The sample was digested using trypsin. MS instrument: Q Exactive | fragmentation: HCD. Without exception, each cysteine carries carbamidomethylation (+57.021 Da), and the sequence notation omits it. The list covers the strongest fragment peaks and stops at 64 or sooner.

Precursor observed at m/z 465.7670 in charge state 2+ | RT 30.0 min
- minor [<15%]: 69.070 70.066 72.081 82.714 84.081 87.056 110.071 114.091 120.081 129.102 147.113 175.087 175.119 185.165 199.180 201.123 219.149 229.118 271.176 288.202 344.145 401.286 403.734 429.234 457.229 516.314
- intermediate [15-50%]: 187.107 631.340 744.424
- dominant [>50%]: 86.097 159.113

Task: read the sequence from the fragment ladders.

The neutral mass of the precursor (m/z 465.7670, 2+) is 929.519 Da.

y series from the C-terminal end, starting value H2O + H+ (19.018):
y1 175.119: +156.101 = R
y2 288.202: +113.083 = L/I
y3 401.286: +113.084 = L/I
y4 516.314: +115.028 = D
y5 631.340: +115.026 = D
y6 744.424: +113.084 = L/I
Step from the last y ion to MH+: 186.10 = perhaps S + V (order unknown)

Sequence with mass gaps: [gap 186.10]LDDLLR. L is written for L/I.

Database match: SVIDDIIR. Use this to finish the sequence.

- SV: calculated 186.100, observed 186.10
The peptide's calculated mass is 929.518 Da.

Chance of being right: 99%
Ion assignments: 72.081 immonium V, 86.097 immonium L/I, 159.113 a2, 175.119 y1, 187.107 b2, 201.123 int ID-CO, 229.118 int ID, 271.176 y2-NH3, 288.202 y2, 344.145 int IDD, 401.286 y3, 457.229 int IDDI, 516.314 y4, 631.340 y5, 744.424 y6